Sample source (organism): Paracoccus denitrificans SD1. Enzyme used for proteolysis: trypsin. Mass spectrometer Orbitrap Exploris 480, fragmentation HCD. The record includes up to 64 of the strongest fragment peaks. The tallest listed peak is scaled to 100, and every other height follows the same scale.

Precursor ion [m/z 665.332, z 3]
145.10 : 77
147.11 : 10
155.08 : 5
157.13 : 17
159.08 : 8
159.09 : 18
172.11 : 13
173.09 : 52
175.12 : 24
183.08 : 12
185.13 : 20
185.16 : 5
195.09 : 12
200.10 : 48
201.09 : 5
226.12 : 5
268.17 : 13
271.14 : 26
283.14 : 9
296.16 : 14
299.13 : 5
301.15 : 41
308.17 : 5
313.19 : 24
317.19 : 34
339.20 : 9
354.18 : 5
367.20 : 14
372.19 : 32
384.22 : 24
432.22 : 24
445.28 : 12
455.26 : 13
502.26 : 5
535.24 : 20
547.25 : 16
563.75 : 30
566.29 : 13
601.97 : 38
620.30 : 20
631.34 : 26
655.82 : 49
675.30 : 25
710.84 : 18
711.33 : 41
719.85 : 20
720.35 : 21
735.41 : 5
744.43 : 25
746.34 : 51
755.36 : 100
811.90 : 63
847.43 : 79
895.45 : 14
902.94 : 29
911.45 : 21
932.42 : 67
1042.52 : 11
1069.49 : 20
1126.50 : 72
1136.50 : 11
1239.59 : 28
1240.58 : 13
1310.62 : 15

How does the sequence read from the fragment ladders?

In neutral form, the 3+ precursor at m/z 665.332 has a mass of 1992.974 Da.

y fragments, read from the C-terminus, starting with one water and one proton (19.018):
y1 175.12: +156.10 = R
y3 317.19: +142.07 = tentatively A + A
y4 432.22: +115.03 = D
y5 547.25: +115.03 = D
y6 675.30: +128.05 = Q
y7 746.34: +71.04 = A
y8 932.42: +186.08 = W
y9 1069.49: +137.07 = H
y10 1126.50: +57.01 = G
y11 1239.59: +113.09 = L/I
y12 1310.62: +71.03 = A
Whole peptide (MH+) minus the last y ion: 683.36 = an unassigned stretch

Take a proton (1.007) as the start and read the b series from the N-terminus:
b2 173.09: +172.08 = a mass that would fit A + T
b3 301.15: +128.06 = Q
b4 372.19: +71.04 = A

Given the precursor mass, the b ion at 372.19 and the y ion at 1310.62 break bonds that are 312.18 apart: an unassigned stretch

Together the steps give [gap 172.08]QA[gap 312.18]ALGHWAQDD[gap 142.07]R, with each open stretch written as its mass. Any L could be I.

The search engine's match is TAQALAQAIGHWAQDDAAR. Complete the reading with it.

Gap 172.08 -> TA (172.085)
Gap 312.18 -> LAQ (312.180)
Gap 142.07 -> AA (142.074)
Peptide mass: 1992.977 Da (calculated).

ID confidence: near certain, 99%
Marked peaks: 145.10 a2; 155.08 b2-H2O; 157.13 internal AL-CO; 159.09 imm(W); 172.11 internal AQ-CO; 173.09 b2; 175.12 y1; 185.13 internal AL; 195.09 internal GH; 200.10 internal AQ; 271.14 internal AQA; 283.14 b3-H2O; 301.15 b3; 308.17 internal IGH; 313.19 internal QAL; 317.19 y3; 354.18 b4-H2O; 372.19 b4; 384.22 internal AQAL; 432.22 y4; 535.24 y9(2+); 547.25 y5; 563.75 y10(2+); 620.30 y11(2+); 655.82 y12(2+); 675.30 y6; 710.84 y13-H2O(2+); 711.33 y13-NH3(2+); 719.85 y13(2+); 720.35 y13(2+) 13C; 746.34 y7; 755.36 y14(2+); 811.90 y15(2+); 847.43 y16(2+); 902.94 y17-NH3(2+); 911.45 y17(2+); 932.42 y8; 1069.49 y9; 1126.50 y10; 1239.59 y11; 1310.62 y12